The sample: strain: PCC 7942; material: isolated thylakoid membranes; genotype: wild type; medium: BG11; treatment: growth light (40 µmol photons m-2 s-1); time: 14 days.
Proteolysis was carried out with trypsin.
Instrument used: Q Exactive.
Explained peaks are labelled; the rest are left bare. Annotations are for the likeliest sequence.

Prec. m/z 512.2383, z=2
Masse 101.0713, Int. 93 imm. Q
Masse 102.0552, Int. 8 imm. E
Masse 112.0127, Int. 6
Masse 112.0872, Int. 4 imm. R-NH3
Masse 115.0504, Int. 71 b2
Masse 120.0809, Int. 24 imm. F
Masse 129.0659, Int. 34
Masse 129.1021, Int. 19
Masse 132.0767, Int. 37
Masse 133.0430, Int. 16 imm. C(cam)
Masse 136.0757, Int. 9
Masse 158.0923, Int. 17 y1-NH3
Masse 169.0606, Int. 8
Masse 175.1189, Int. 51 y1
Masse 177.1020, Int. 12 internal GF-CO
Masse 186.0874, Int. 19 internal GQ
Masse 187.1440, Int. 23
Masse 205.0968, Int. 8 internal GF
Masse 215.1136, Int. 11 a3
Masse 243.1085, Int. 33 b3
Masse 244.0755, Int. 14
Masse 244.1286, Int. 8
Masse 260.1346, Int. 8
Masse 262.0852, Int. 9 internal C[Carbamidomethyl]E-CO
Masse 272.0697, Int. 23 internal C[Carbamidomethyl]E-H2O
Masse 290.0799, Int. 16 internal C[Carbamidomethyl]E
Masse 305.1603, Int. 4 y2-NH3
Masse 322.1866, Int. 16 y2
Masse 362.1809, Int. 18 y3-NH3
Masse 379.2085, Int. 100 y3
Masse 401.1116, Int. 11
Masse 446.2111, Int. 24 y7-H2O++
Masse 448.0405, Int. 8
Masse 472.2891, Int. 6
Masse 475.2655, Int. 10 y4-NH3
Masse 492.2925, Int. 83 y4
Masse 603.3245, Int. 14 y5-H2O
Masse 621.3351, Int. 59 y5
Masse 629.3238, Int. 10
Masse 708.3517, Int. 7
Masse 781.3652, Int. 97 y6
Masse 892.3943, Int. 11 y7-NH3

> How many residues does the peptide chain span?
It contains 9 residues.

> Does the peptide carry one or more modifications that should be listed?
Yes, as follows: carbamidomethylation on C4.

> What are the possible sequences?
  GGQC[Carbamidomethyl]ELGFR (prob. 0.99)